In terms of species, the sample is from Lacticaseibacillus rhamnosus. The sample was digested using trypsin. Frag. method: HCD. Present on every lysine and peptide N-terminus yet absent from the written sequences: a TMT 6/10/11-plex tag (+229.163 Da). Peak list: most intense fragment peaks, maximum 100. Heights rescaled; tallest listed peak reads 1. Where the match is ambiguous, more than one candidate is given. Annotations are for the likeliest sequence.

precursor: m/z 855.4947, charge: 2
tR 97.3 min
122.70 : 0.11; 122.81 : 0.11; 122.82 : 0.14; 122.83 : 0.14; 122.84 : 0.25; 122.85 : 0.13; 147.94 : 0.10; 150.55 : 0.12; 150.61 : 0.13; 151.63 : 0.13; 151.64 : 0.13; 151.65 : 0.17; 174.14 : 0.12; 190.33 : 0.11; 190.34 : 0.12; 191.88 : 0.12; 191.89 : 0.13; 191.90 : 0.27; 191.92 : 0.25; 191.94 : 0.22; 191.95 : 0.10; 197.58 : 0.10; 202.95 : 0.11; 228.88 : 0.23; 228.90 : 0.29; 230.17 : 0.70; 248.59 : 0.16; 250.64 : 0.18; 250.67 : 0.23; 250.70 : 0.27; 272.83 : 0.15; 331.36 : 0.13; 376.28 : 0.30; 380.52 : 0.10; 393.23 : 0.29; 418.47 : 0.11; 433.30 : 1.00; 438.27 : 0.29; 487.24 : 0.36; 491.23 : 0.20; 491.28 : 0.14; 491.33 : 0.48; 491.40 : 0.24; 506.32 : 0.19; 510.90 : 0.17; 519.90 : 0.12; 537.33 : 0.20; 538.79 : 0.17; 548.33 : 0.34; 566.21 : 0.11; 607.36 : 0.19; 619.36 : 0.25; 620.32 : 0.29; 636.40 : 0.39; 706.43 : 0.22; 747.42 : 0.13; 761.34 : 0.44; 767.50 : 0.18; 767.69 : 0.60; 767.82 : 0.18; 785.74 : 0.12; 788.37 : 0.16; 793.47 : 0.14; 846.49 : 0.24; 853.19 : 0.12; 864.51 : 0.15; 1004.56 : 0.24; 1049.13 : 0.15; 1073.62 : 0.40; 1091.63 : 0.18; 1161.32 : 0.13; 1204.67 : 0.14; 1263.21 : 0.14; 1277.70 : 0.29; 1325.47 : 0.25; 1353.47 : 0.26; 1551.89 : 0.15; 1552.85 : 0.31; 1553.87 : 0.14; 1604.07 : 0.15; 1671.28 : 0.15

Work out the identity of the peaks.
- 376.28: y1 +K
- 433.30: y2 +G
- 548.33: y3 +D
- 619.36: y4 +A
- 747.42: y5 +Q
- 846.49: y6 +V
- 1004.56: y8 +SA
- 1204.67: y10 +TV
- 393.23: b1 +Y
- 506.32: b2 +L
- 607.36: b3 +T
- 706.43: b4 +V
- 793.47: b5 +S
- 864.51: b6 +A
- 1091.63: b8 +VQ
- 1277.70: b10 +AD
- 1073.62: b8-H2O
- 230.17: cleaved tag

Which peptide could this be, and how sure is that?
YLTVSAVQADGK [0.99]

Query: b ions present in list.
b1, b2, b3, b4, b5, b6, b8 and b10.

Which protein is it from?
Aminopeptidase (CYJ91_11800, A0AAP8IZU1), residues 50 to 61 (other genes whose proteins hold it: 3).

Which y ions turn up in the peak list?
y1, y2, y3, y4, y5, y6, y8 and y10.

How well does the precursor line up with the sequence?
Calculation gives m/z 855.4955, hence an error of -1.0 ppm.